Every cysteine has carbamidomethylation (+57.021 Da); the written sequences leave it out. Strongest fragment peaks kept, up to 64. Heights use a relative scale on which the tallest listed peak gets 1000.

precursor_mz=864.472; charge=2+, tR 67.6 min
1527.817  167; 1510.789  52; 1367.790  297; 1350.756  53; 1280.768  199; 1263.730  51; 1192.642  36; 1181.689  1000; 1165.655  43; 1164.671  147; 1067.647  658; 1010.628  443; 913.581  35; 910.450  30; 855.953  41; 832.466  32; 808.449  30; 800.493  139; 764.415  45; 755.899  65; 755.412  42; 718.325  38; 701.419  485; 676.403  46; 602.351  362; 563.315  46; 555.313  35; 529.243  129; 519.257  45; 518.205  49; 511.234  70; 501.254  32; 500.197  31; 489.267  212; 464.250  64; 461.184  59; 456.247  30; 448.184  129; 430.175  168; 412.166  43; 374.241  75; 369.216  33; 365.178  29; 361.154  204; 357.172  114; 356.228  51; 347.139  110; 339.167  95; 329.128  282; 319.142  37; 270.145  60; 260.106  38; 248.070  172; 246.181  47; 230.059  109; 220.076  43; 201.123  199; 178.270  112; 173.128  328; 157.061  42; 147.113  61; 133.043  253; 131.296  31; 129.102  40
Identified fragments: {"129.102": "y1-18", "133.043": "immonium C(cam)", "147.113": "y1", "173.128": "a2", "201.123": "b2", "220.076": "int(CS-28)", "230.059": "int(CS-18)", "246.181": "y2", "248.070": "int(CS)", "260.106": "int(VC)", "329.128": "int(VCS-18)", "347.139": "int(VCS)", "356.228": "y3-18", "361.154": "b3", "374.241": "y3", "430.175": "b4-18", "448.184": "b4", "456.247": "int(VLDQ)", "461.184": "int(CSVN)", "489.267": "y4", "529.243": "b5-18", "602.351": "y5", "701.419": "y6", "718.325": "b7", "755.412": "y14-18^2+", "755.899": "y14-17^2+", "764.415": "y14^2+", "800.493": "y7", "855.953": "precursor-17^2+", "910.450": "b9-18", "913.581": "y8", "1010.628": "y9", "1067.647": "y10", "1164.671": "y11-17", "1181.689": "y11", "1263.730": "y12-17", "1280.768": "y12", "1350.756": "y13-17", "1367.790": "y13", "1510.789": "y14-17", "1527.817": "y14"}
Ranking:
1. TVCSVNGPLVVLDQVK, near certain
Modifications: only the fixed ones
Elemental formula: C75H130N20O24S
Explained intensity: 86%
Bonds covered: 14 of 15
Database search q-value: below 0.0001
Protein match: V-type proton ATPase subunit B, kidney isoform (Atp6v1b1, Q91YH6)
Residues: 43-58
Organism: Mus musculus
Observed mass: 1726.929 Da

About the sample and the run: Organism of origin: Mus musculus. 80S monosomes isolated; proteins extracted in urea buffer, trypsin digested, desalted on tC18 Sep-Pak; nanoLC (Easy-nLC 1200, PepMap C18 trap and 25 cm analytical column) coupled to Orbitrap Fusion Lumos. Sample details: material: kidney; time: adult; extract: 80S ribosome (monosome) proteins. Digested with trypsin. The fragmentation method was HCD, and the measurements were made on Orbitrap Fusion Lumos.